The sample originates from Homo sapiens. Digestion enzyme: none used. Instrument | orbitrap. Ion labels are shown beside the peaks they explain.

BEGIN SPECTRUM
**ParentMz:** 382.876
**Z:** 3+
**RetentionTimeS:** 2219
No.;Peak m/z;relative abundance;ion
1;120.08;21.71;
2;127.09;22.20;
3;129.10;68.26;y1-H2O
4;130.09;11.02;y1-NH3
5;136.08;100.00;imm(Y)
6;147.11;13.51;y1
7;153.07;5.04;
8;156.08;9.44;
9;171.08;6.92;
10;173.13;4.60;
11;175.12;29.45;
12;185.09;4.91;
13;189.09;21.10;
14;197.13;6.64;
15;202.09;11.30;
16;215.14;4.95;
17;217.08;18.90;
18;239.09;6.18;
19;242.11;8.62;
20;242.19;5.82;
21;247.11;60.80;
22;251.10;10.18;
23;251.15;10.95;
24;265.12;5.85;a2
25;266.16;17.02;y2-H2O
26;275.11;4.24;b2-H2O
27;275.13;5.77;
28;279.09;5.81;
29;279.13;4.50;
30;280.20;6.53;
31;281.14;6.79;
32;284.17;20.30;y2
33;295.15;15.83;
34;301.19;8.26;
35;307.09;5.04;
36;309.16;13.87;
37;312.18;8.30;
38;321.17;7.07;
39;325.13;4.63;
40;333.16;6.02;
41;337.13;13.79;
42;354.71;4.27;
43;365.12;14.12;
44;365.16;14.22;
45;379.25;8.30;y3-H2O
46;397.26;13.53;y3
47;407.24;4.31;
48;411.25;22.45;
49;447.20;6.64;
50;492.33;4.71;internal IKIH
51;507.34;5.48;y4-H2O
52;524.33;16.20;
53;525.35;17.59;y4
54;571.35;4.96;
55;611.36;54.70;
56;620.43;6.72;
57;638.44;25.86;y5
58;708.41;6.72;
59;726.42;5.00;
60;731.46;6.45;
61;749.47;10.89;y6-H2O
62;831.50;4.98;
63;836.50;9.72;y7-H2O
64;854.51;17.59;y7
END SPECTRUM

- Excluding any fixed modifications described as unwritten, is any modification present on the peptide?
  No modifications to list.

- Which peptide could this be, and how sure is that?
  EYSEIKIHK
ID confidence: 99%

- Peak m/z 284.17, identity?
  The peak at m/z 284.17 comes from y2, that is, the last 2 residues (HK), charge 1+.

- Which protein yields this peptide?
  Sialic acid-binding Ig-like lectin 6 (SIGLEC6, O43699), residues 445 to 453 (not unique: other genes encoding it, 1).

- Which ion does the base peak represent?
  Peak at m/z 136.08, assigned imm(Y): the immonium ion of tyrosine.

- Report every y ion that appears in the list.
  y1, y2, y3, y4, y5 and y7.